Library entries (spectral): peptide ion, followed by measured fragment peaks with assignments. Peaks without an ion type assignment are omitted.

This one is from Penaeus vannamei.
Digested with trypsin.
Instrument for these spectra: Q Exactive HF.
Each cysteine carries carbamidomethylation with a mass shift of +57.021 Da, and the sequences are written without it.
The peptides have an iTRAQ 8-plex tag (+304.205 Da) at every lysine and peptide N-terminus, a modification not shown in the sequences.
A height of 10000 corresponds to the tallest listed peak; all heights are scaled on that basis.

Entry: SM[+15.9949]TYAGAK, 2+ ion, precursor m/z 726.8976
<pre>
136.076 (rel. 325) = Imm-Y
364.248 (rel. 188) = a1
392.237 (rel. 1484) = b1
451.310 (rel. 2500) = y1
475.273 (rel. 701) = b2-64
521.259 (rel. 197) = b2-18
522.351 (rel. 451) = y2
539.270 (rel. 262) = b2
576.324 (rel. 626) = b3-64
579.371 (rel. 1375) = y3
640.321 (rel. 249) = b3
650.407 (rel. 1218) = y4
694.896 (rel. 10000) = precursor-64^2
717.883 (rel. 434) = precursor-18^2
739.379 (rel. 753) = b4-64
775.382 (rel. 223) = a4
803.384 (rel. 529) = b4
810.419 (rel. 783) = b5-64
813.468 (rel. 854) = y5
846.419 (rel. 173) = a5
874.423 (rel. 528) = b5
914.511 (rel. 495) = y6
931.435 (rel. 396) = b6
997.553 (rel. 650) = y7-64
1002.472 (rel. 467) = b7
</pre>
Est. probability: 99%

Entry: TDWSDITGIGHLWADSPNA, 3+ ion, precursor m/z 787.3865
<pre>
110.071 (rel. 10000) = Imm-H
159.091 (rel. 1541) = Imm-W
187.071 (rel. 586) = y2-17
204.097 (rel. 1191) = y2
284.123 (rel. 3228) = y3-17
300.118 (rel. 489) = int(DSP)
301.150 (rel. 4392) = y3
308.170 (rel. 981) = int(IGH)
371.153 (rel. 452) = y4-17
388.180 (rel. 636) = y4
406.253 (rel. 646) = b1
521.280 (rel. 2957) = b2
679.378 (rel. 433) = a3
707.359 (rel. 637) = b3
735.374 (rel. 428) = b11-18^2
744.371 (rel. 3301) = b11^2
794.391 (rel. 468) = b4
800.916 (rel. 1880) = b12^2
893.954 (rel. 573) = b13^2
909.420 (rel. 3801) = b5
929.477 (rel. 459) = b14^2
986.981 (rel. 1082) = b15^2
1021.492 (rel. 736) = b16-18^2
1022.505 (rel. 1130) = b6
1123.546 (rel. 561) = b7
1180.575 (rel. 1177) = b8
1293.659 (rel. 914) = b9
1350.678 (rel. 1715) = b10
</pre>
Est. probability: 99%